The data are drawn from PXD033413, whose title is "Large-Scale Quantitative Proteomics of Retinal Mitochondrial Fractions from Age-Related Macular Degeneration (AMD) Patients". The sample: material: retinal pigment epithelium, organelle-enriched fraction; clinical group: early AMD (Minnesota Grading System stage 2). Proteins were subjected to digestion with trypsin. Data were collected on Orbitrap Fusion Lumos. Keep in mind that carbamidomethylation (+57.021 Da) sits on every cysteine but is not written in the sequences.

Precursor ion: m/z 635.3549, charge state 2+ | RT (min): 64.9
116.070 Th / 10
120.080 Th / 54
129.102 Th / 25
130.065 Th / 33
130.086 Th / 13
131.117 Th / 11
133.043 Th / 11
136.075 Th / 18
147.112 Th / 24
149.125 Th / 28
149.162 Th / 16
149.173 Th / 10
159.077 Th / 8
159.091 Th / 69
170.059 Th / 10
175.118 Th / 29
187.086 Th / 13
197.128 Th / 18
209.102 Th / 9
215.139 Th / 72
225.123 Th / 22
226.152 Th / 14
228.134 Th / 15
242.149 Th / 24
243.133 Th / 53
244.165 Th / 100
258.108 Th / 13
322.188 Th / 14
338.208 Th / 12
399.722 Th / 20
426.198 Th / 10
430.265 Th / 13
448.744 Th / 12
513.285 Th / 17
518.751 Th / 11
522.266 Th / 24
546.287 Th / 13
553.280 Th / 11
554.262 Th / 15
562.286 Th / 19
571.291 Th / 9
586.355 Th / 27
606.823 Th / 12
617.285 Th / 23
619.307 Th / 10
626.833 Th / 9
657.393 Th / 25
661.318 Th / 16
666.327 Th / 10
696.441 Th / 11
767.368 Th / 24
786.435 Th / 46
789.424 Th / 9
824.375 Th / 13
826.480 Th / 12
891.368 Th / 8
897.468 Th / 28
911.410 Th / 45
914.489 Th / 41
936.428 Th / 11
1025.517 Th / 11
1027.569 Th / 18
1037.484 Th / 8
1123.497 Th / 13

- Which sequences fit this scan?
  {"ELLQEAGVSVPK": "99%"}

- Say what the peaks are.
  244.165	y2
215.139	a2
243.133	b2
786.435	y8
914.489	y9
897.468	y9-NH3
586.355	y6
657.393	y7
129.102	y1-H2O
147.112	y1
225.123	b2-H2O
1027.569	y10
228.134	int. AGV
226.152	y2-H2O
430.265	y4
258.108	int. EAG
130.086	y1-NH3
448.744	y9-H2O++
338.208	b3-H2O

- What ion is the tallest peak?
  That's y2 at m/z 244.165, in other words the last 2 residues (PK), charge 1+.

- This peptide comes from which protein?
  Succinate--CoA ligase [ADP-forming] subunit beta, mitochondrial (SUCLA2, Q9P2R7), residues 62 to 73.

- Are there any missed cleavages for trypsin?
  None.